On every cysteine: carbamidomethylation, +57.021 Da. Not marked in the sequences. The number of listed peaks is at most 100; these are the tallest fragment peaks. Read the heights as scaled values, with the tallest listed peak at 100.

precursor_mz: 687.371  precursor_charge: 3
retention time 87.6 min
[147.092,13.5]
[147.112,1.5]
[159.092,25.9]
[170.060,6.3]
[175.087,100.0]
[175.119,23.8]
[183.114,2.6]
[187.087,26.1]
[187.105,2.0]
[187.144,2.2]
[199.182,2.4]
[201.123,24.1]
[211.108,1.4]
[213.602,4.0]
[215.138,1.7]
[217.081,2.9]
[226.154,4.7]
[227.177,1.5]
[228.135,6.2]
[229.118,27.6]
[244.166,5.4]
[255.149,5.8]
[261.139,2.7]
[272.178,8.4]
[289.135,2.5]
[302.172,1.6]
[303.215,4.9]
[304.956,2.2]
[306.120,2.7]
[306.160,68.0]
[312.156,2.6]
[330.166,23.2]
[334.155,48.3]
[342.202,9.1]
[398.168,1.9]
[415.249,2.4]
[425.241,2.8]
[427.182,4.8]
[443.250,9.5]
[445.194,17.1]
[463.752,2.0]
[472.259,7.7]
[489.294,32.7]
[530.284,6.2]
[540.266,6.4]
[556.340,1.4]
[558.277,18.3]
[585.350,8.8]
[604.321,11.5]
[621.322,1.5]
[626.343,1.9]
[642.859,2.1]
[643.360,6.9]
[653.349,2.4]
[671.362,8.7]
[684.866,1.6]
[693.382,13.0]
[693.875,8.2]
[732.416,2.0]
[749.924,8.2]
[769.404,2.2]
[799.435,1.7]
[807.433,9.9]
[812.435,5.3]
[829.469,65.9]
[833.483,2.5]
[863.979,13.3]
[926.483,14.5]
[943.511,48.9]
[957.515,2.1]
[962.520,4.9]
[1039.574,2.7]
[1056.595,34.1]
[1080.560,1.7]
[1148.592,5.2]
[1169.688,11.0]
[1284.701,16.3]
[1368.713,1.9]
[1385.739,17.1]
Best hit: FWLDITDLLNPKDWKR, probability 50%; alternatively FWIDITDLLNPKDWKR, probability 50%
Leucine and isoleucine cannot be told apart here.
Neutral mass: 2059.091 Da
Assignments for the leading candidate: 306.160 [a(2)]; 829.469 [y(6)]; 943.511 [y(7)]; 334.155 [b(2)]; 1056.595 [y(8)]; 489.294 [y(3)]; 229.118 [LD internal]; 159.092 [immonium W]; 201.123 [LD-CO internal]; 175.119 [y(1)]; 330.166 [DIT internal]; 445.194 [DITD internal]; 1284.701 [y(10)]; 926.483 [y(7)-NH3]; 863.979 [y(14)++]; 693.382 [y(11)++]; 604.321 [y(4)]; 1169.688 [y(9)]; 807.433 [y(13)++]; 443.250 [LDIT internal]; 342.202 [LDI internal]; 749.924 [y(12)++]; 472.259 [y(7)++]; 228.135 [LN internal]; 812.435 [y(6)-NH3]; 303.215 [y(2)]; 226.154 [PK internal]; 217.081 [TD internal]; 1039.574 [y(8)-NH3]; 312.156 [DIT-H2O internal]; 199.182 [LL-CO internal]; 187.144 [IT-CO internal]; 642.859 [y(10)++]; 732.416 [y(5)]; 215.138 [IT internal]; 684.866 [y(11)-NH3++]; 227.177 [LL internal]

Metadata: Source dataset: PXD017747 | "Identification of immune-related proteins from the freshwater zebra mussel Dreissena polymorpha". The sample originates from Dreissena polymorpha. The digestion used trypsin. The mass spectrometer was Q Exactive HF.